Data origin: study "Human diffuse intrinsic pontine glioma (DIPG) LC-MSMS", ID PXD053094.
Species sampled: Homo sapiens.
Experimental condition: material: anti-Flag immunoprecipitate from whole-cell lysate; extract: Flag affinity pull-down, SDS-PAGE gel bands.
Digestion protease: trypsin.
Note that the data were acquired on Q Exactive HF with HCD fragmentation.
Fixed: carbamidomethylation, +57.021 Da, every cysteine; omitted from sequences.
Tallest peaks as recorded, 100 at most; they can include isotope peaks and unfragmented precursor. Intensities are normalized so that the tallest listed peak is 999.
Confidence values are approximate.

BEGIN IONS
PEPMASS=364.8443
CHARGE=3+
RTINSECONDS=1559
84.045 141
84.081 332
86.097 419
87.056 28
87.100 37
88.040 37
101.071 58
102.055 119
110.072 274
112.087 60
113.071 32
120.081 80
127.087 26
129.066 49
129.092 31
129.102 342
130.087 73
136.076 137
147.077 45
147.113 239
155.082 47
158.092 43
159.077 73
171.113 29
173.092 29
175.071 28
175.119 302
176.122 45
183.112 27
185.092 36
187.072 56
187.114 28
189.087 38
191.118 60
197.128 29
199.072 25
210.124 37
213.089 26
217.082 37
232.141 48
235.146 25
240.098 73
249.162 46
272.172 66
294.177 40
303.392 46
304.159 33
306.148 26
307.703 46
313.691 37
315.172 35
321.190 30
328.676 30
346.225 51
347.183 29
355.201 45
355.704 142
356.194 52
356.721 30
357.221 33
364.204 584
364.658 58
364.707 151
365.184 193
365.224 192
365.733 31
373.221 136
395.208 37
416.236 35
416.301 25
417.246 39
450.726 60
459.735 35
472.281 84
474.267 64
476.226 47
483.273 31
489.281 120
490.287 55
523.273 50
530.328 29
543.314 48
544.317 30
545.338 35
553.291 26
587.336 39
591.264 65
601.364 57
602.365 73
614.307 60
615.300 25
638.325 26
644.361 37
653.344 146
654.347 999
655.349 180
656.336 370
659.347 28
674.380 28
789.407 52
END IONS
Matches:
* SSEDEELRK 0.90
Modified residues: none | Share of listed intensity explained: 24% | Bond coverage: 6 of 8 | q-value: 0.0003 | Protein: Serine/threonine-protein phosphatase 1 regulatory subunit 10 (PPP1R10, Q96QC0) | Protein positions: 123-131 | Taxon: Homo sapiens | Observed mass: 1091.511 Da | Order not shown by the fragments: L7-R8
Peak identities: 147.113 (y1); 416.301 (y3); 545.338 (y4); 674.380 (y5); 789.407 (y6); 395.208 (y6 2+); 459.735 (y7 2+); 175.071 (b2); 129.102 (y1-H2O); 130.087 (y1-NH3); 450.726 (y7-H2O 2+); 147.077 (a2); 84.045 (immonium E-H2O); 84.081 (immonium K-NH3); 86.097 (immonium L/I); 88.040 (immonium D); 102.055 (immonium E); 112.087 (immonium R-NH3); 87.100 (immonium L/I isotope)